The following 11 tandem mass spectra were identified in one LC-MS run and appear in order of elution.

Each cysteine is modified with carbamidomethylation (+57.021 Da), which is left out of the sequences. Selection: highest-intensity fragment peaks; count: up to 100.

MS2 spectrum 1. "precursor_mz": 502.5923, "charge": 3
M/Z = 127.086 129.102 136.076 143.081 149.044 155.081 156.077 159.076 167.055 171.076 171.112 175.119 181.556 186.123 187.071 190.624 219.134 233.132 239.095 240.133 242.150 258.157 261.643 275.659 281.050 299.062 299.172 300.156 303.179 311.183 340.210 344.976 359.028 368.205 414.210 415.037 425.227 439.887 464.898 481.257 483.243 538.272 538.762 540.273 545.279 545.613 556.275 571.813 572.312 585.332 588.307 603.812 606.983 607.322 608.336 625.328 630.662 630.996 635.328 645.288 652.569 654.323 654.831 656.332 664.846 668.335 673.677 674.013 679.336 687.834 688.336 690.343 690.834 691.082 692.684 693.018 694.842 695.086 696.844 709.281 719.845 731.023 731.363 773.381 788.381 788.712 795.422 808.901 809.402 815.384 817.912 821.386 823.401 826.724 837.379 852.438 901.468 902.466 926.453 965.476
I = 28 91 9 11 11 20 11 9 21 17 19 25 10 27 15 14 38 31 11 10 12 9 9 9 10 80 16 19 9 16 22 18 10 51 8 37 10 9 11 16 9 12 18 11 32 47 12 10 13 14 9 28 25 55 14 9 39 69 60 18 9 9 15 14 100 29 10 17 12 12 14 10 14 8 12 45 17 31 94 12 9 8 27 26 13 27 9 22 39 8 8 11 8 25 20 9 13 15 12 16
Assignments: 171.112: b2; 175.119: y1; 258.157: y2-CH4SO; 300.156: b3; 464.898: y11³⁺; 481.257: parent-CH4SO³⁺; 483.243: y7²⁺; 538.272: y8-H2O²⁺; 538.762: y8-NH3²⁺; 571.813: y9-CH4SO²⁺; 572.312: y9-CH4SO²⁺ iso1; 603.812: y9²⁺; 645.288: y5-CH4SO; 664.846: y11-CH4SO²⁺; 668.335: y10²⁺; 687.834: y11-H2O²⁺; 688.336: y11-NH3²⁺; 696.844: y11²⁺; 709.281: y5; 773.381: y6-CH4SO; 837.379: y6; 965.476: y7
Best match: LGELQKKEEEM(ox)R (99%)

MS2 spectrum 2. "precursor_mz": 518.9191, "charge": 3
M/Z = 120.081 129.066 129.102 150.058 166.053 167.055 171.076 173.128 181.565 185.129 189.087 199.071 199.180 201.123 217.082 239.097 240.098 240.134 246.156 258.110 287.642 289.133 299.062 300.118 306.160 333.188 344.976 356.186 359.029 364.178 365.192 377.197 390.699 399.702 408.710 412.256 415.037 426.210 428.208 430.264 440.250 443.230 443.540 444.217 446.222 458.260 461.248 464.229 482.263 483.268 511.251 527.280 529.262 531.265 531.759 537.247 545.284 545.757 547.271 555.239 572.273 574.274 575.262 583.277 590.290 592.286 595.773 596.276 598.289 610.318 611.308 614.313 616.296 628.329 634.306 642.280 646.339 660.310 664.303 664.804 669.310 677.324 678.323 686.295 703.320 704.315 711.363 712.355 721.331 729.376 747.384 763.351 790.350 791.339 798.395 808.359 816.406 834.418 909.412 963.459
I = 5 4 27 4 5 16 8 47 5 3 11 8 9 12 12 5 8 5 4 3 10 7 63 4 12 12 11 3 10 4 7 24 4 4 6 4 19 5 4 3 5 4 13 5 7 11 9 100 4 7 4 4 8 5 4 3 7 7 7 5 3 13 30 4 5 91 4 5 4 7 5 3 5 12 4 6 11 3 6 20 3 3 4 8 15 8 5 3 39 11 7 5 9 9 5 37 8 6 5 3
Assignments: 150.058: y1; 171.076: internal ST-H2O; 173.128: a2; 189.087: internal ST; 199.071: internal ES-H2O; 201.123: b2; 217.082: internal ES; 240.098: internal EQ-H2O; 258.110: internal EQ; 287.642: y5-H2O²⁺; 289.133: y2-NH3; 306.160: y2; 365.192: b7-H2O²⁺; 377.197: y3; 408.710: b8-H2O²⁺; 430.264: a4; 440.250: b4-H2O; 446.222: y4-H2O; 458.260: b4; 464.229: y4; 527.280: b5-H2O; 574.274: y5-H2O; 575.262: y5-NH3; 592.286: y5; 616.296: b12-H2O²⁺; 628.329: b6-H2O; 646.339: b6; 669.310: y12-NH3²⁺; 703.320: y6-H2O; 721.331: y6; 729.376: b7-H2O; 747.384: b7; 790.350: y7-H2O; 791.339: y7-NH3; 808.359: y7; 816.406: b8-H2O; 834.418: b8; 909.412: y8; 963.459: b9
Best match: SLKESTTSEQSARM (99%)

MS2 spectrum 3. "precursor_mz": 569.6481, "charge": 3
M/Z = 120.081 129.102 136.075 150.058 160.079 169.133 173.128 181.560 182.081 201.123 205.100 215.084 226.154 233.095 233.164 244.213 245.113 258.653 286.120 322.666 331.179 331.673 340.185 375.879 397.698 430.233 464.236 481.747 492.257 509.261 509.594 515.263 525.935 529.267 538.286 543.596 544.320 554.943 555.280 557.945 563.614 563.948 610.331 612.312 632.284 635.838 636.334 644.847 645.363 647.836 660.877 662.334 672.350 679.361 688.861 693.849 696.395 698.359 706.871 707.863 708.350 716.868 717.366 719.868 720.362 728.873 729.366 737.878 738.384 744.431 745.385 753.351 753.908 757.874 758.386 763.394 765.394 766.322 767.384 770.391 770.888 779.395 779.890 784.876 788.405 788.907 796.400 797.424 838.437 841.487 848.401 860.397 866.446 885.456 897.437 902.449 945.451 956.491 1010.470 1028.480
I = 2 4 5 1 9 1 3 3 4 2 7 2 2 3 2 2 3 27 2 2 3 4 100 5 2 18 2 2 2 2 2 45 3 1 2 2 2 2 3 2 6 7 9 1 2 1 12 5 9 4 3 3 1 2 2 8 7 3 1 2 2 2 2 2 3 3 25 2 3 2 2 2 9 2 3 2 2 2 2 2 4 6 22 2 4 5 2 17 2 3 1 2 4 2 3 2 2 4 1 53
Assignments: 173.128: a2; 201.123: b2; 544.320: y5; 555.280: b6-H2O; 645.363: y6; 660.877: y12²⁺; 696.395: y13²⁺; 744.431: y7; 753.908: y14²⁺; 788.907: y15-NH3²⁺; 797.424: y15²⁺; 841.487: y8; 866.446: b8
Best match: LSDASVRHPVTVARAQ (90%)

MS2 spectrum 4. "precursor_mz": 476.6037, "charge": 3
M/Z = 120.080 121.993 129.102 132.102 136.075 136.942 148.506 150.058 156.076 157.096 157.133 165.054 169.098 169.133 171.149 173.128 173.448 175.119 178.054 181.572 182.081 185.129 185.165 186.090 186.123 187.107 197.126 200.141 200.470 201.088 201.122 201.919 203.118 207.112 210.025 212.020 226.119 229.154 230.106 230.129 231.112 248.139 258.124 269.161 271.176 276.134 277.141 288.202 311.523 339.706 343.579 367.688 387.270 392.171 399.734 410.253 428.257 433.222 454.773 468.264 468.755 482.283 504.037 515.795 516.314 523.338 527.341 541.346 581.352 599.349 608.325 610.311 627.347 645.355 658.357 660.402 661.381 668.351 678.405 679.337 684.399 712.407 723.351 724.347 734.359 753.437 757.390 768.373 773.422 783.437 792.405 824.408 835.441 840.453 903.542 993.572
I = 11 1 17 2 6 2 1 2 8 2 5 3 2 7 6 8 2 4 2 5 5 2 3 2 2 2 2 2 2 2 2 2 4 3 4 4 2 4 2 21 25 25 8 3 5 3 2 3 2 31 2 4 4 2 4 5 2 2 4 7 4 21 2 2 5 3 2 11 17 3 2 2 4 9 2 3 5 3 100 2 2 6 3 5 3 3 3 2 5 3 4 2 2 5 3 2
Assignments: 175.119: y1; 185.165: a2; 271.176: y2-NH3; 288.202: y2; 387.270: y3; 516.314: y4; 608.325: y11²⁺; 627.347: b12²⁺; 645.355: y5; 712.407: b7; 773.422: y7; 783.437: b8
Best match: VIRGTQGAEEVLR (90%)

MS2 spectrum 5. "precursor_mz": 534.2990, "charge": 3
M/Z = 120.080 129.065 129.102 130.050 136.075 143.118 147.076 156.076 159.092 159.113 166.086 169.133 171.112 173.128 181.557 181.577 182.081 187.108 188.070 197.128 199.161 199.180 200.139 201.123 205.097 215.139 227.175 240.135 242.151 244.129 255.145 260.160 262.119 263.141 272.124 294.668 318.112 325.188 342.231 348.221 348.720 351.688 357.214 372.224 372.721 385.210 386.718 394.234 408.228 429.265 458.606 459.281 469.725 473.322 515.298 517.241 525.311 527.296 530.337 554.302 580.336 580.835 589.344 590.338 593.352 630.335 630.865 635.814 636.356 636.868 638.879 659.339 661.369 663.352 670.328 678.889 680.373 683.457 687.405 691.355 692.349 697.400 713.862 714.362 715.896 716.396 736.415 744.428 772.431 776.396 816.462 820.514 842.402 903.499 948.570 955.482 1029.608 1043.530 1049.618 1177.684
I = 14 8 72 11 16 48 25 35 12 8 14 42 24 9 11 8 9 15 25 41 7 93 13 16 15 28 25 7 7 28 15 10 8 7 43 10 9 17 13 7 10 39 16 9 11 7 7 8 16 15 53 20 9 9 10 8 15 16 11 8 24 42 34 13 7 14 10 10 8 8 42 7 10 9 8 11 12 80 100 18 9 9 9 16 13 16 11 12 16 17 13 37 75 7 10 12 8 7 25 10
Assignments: 129.065: y1-H2O; 130.050: y1-NH3; 143.118: a2; 147.076: y1; 171.112: b2; 242.151: b3; 260.160: y2; 590.338: y5; 661.369: y6; 680.373: y12²⁺; 697.400: b7; 715.896: y13²⁺; 716.396: y13²⁺ iso1; 772.431: y14²⁺; 776.396: y7
Best match: GLANKNVKDAMAKIQ (90%)

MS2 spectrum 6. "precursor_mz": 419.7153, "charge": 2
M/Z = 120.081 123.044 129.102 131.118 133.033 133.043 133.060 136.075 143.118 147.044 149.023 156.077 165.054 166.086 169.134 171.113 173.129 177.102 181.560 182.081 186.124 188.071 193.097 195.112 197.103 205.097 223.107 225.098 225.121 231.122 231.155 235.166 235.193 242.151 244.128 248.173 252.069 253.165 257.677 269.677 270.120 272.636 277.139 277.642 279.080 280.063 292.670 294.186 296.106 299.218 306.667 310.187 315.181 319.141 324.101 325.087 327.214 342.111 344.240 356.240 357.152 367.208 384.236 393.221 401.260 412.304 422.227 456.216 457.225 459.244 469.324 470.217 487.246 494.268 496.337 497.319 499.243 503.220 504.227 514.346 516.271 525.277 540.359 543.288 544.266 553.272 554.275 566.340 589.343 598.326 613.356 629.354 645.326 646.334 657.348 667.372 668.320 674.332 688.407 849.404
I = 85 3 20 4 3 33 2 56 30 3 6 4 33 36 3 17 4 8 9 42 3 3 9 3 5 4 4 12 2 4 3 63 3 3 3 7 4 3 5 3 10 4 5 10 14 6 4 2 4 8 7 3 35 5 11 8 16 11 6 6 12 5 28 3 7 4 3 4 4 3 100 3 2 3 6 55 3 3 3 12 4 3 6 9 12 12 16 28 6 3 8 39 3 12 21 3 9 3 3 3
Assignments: 133.043: imm(C(cam)); 136.075: imm(Y); 143.118: a2; 171.113: b2; 182.081: y1; 299.218: a3; 310.187: b3-NH3; 324.101: y2-H2O; 327.214: b3; 342.111: y2; 356.240: a4; 367.208: b4-NH3; 384.236: b4; 469.324: a5; 487.246: internal RGIC; 497.319: b5; 629.354: a6; 657.348: b6; 668.320: y5
Best match: GLRGICY (99%)

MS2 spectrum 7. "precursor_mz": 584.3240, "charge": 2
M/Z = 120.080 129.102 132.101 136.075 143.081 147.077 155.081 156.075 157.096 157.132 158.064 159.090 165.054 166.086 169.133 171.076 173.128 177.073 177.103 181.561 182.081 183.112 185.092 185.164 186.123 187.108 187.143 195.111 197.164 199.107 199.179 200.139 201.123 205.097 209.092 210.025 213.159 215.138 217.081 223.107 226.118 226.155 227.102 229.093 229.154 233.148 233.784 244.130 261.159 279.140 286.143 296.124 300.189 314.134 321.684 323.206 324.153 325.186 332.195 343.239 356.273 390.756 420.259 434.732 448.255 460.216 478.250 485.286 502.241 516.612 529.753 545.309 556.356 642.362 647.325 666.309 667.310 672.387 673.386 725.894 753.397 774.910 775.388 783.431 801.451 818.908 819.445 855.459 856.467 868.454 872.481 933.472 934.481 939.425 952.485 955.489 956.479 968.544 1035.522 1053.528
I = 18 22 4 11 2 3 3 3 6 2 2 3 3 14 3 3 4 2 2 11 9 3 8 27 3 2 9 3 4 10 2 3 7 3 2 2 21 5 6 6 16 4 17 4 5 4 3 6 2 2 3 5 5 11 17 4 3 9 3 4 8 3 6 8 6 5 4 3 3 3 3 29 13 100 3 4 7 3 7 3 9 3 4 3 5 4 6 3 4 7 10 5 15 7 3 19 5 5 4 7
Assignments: 120.080: imm(F); 166.086: y1; 185.164: a2; 205.097: y2-H2O; 213.159: b2; 223.107: y2; 296.124: internal SPE-H2O; 300.189: b3; 314.134: internal SPE; 321.684: y6²⁺; 323.206: internal PPK; 324.153: internal PEP; 420.259: internal PPPK; 434.732: y8²⁺; 448.255: y4; 478.250: y9²⁺; 545.309: y5; 642.362: y6; 753.397: y7-H2O; 868.454: y8; 955.489: y9
Best match: LVSPEPPPKGF (99%)

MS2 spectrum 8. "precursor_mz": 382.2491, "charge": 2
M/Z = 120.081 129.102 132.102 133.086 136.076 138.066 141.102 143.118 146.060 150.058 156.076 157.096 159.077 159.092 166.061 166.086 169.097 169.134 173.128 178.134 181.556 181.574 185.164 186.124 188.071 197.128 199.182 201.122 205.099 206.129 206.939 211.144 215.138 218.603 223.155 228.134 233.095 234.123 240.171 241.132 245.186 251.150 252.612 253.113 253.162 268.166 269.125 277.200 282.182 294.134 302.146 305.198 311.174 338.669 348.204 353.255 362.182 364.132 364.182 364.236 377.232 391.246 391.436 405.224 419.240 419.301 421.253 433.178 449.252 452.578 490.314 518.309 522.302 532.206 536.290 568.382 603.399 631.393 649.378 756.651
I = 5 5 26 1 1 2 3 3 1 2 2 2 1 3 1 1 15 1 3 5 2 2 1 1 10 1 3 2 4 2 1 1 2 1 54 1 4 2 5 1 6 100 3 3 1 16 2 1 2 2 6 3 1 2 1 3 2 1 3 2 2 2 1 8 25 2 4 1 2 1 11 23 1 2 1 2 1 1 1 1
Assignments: 132.102: y1; 141.102: internal PA-CO; 169.097: internal PA; 211.144: internal LP; 223.155: a2; 245.186: y2; 251.150: b2; 268.166: internal PAV; 282.182: internal LPA; 348.204: b3; 391.246: a4; 419.240: b4; 490.314: a5; 518.309: b5; 603.399: a6; 631.393: b6
Best match: HLPAVIL picked at isotope +1 (90%)

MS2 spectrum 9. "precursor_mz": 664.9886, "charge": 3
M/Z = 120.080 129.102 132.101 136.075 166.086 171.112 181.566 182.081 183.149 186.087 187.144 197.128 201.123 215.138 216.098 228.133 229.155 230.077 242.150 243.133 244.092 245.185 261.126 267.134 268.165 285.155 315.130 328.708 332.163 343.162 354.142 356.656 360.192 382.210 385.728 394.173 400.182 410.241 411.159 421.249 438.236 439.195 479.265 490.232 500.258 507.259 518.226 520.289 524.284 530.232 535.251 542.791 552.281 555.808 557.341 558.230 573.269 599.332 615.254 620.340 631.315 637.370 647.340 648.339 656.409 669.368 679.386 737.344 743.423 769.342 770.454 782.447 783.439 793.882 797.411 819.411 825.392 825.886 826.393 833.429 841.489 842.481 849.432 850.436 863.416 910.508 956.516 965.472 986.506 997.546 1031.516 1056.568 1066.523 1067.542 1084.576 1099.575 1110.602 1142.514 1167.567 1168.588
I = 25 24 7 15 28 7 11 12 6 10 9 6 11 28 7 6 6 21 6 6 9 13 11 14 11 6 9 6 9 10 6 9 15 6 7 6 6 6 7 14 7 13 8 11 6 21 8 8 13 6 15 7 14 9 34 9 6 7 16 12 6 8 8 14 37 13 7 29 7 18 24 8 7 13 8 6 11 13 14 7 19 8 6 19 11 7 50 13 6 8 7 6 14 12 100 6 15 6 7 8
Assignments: 120.080: imm(F); 166.086: y1; 267.134: y2; 354.142: b3; 356.656: b7²⁺; 411.159: b4; 558.230: b5; 615.254: b6; 825.392: b8; 826.393: b8 iso1; 850.436: y7; 863.416: b16²⁺; 965.472: y8; 1066.523: y9; 1142.514: b11; 1167.567: y10
Best match: SEHGFGPITTDIREGQTF picked at isotope +1 (99%)

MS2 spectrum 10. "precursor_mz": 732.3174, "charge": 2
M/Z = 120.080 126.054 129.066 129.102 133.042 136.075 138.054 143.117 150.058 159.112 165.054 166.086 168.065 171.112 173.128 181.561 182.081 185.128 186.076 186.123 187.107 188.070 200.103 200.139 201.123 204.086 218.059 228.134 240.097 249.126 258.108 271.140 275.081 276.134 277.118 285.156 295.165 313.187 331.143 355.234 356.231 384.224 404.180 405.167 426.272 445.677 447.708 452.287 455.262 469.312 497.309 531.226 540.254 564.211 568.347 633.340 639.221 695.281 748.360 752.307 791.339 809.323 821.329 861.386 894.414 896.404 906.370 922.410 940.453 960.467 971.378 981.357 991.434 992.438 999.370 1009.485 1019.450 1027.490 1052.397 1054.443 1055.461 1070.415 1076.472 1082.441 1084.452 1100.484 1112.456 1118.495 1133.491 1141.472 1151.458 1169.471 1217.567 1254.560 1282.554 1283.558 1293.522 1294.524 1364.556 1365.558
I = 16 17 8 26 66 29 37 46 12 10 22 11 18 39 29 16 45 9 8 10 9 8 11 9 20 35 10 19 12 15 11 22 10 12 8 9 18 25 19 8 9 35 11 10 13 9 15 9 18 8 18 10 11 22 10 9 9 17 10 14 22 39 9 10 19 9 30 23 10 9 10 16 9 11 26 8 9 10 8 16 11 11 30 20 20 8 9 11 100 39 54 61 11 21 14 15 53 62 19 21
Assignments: 133.042: imm(C(cam)); 136.075: imm(Y); 143.117: a2; 171.112: b2; 182.081: y1; 228.134: internal GGL; 275.081: internal CGG; 295.165: y2; 331.143: b3; 540.254: b6-H2O; 695.281: b7; 809.323: b8; 894.414: a9; 906.370: y7; 922.410: b9; 1019.450: y8; 1054.443: a10; 1076.472: y9; 1082.441: b10; 1133.491: y10; 1141.472: a11; 1151.458: b11-H2O; 1169.471: b11; 1254.560: a12; 1282.554: b12; 1283.558: b12 iso1; 1293.522: y11; 1294.524: y11 iso1; 1364.556: y12; 1365.558: y12 iso1
Best match: VACGGLDNICSIY with a sodium ion in place of a proton (+21.982 Da); the site is not settled (90%)

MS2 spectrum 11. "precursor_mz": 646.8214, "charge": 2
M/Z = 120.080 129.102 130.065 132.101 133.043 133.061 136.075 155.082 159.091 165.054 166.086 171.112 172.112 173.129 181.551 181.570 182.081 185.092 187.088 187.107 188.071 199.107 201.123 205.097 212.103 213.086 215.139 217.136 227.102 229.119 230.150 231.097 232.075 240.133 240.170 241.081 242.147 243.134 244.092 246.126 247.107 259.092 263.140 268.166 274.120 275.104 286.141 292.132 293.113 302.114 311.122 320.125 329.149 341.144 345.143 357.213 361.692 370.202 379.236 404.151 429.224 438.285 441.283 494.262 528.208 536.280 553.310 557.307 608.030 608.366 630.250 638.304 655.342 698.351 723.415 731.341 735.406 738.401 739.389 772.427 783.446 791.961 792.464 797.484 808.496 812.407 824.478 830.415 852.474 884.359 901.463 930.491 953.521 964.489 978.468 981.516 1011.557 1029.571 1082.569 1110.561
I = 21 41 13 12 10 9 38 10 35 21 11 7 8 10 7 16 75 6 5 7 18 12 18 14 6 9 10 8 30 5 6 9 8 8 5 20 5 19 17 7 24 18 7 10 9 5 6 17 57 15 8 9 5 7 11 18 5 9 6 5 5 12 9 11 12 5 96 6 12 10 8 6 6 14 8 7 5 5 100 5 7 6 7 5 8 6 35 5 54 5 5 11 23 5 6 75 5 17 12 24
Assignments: 136.075: imm(Y); 159.091: imm(W); 182.081: y1; 293.113: y2-H2O; 311.122: y2; 370.202: b6²⁺; 438.285: b4; 536.280: b5-NH3; 553.310: b5; 739.389: b6; 824.478: a7; 852.474: b7; 953.521: a8; 964.489: b8-NH3; 981.516: b8; 1082.569: a9; 1110.561: b9
Best match: RAPIDWIEEY picked at isotope +1 (99%)

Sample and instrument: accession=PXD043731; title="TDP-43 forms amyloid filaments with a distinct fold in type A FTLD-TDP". The biological source of the sample is Homo sapiens. Cleaved with chymotrypsin. Instrument: Orbitrap Eclipse, HCD.